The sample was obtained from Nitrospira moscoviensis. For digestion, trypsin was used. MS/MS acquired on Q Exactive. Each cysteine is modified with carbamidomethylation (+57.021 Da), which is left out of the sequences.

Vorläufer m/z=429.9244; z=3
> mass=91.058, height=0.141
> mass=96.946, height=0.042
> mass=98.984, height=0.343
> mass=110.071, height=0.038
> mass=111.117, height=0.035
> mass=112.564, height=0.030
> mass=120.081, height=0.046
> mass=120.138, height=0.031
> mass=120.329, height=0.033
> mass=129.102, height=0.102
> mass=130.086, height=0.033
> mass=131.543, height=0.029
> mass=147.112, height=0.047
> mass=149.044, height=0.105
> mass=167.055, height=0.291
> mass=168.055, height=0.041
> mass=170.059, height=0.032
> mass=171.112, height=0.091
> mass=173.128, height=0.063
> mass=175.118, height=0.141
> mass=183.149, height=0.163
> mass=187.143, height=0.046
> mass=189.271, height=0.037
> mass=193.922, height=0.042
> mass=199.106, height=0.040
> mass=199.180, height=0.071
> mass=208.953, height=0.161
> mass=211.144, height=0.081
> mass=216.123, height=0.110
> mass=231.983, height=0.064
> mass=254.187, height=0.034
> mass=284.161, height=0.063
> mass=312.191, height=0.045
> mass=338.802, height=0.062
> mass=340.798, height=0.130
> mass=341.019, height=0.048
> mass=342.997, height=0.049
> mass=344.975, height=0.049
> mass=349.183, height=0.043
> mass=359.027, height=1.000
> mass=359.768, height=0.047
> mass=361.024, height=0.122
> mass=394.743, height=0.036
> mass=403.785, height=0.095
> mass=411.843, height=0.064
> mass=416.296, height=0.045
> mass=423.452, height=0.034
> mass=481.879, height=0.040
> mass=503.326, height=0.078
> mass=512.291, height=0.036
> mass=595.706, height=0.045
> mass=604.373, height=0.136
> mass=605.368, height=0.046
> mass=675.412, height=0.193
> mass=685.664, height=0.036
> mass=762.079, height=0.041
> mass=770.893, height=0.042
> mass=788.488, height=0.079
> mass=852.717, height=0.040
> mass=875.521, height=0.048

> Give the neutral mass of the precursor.
Using (m/z − 1.00728) × 3, the mass is 1286.751 Da.

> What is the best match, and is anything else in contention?
TPLTSIATSLKR (99%)

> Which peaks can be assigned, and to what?
y1: 175.118
y3: 416.296
y4: 503.326
y5: 604.373
y6: 675.412
y7: 788.488
y7++: 394.743
y8: 875.521
b2: 199.106
b3: 312.191
a2: 171.112